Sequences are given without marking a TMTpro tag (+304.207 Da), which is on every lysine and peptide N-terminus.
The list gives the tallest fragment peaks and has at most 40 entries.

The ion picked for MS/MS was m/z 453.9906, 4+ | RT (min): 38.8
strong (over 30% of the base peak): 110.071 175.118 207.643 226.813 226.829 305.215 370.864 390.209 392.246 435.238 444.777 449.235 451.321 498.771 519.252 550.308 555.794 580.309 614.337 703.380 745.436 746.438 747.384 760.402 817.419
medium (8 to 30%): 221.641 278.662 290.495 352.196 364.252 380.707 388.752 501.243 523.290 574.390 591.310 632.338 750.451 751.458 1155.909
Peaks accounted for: 110.07 -> imm. H, 175.12 -> y(1), 221.64 -> b(1)^2+, 278.66 -> b(2)^2+, 305.22 -> whole tag, 352.20 -> b(3)^2+, 370.86 -> b(7)^3+, 380.71 -> b(4)^2+, 390.21 -> y(3), 449.24 -> b(5)^2+, 498.77 -> b(6)^2+, 501.24 -> y(4)-H2O, 519.25 -> y(4), 555.79 -> b(7)^2+, 591.31 -> b(8)^2+, 632.34 -> y(5), 703.38 -> b(3), 747.38 -> b(11)-NH3^2+, 760.40 -> b(4), 817.42 -> y(7)
Peptide matches:
1. HNFGHVNALESQR (0.99)
PTMs: only the fixed ones
Formula: C72[13C]7H122N24[15N]2O23
Monoisotopic mass: 1811.9352 Da
Mass error: -1.0 ppm
Matched intensity: 45%
Backbone bonds with an ion: 11 of 12
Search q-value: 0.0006
Neutral mass: 1811.933 Da
Cleavage: one end was not made by the enzyme

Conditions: Enzyme used for proteolysis: trypsin. MS/MS acquired on Orbitrap Fusion Lumos.